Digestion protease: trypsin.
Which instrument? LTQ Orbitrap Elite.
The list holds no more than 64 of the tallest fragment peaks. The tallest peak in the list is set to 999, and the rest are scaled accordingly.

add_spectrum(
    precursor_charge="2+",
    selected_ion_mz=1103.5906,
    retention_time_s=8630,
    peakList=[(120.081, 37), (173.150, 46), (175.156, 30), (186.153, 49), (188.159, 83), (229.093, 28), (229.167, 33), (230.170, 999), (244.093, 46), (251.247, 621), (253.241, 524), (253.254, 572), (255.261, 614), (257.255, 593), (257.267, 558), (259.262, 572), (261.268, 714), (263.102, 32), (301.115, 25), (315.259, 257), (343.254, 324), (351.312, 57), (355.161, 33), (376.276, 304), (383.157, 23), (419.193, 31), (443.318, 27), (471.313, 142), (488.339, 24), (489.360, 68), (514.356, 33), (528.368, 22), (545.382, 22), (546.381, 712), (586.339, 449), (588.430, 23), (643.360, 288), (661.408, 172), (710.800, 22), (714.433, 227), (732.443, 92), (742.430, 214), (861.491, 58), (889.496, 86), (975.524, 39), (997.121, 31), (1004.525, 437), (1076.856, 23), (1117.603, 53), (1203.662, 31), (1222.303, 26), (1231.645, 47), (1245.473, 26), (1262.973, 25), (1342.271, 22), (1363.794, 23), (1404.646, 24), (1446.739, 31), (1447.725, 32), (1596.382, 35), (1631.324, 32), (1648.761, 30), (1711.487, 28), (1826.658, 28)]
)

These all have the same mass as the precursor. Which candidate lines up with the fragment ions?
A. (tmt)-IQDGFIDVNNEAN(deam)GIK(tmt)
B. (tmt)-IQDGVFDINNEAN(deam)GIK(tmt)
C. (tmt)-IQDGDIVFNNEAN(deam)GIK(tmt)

Answer: B
Number of matched b and y ions: 13 for A, 16 for B and 13 for C.

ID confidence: 0.99
Fragment assignments:
| m/z | ion |
|---|---|
| 230.170 | tag ion |
| 546.381 | y3 |
| 586.339 | b3 |
| 1004.525 | b7 |
| 343.254 | b1 |
| 376.276 | y1 |
| 643.360 | b4 |
| 315.259 | a1 |
| 714.433 | a5 |
| 742.430 | b5 |
| 661.408 | y4 |
| 471.313 | b2 |
| 732.443 | y5 |
| 889.496 | b6 |
| 489.360 | y2 |
| 861.491 | y6 |
| 1117.603 | b8 |
| 1231.645 | b9 |
| 244.093 | internal AN(deam)G |
| 975.524 | y7 |
| 120.081 | imm(F) |
| 1447.725 | y11-17 |
| 419.193 | internal DGVF |
| 1446.739 | y11-18 |
| 1203.662 | a9 |
| 443.318 | a2 |
| 301.115 | internal QDG |
| 528.368 | y3-18 |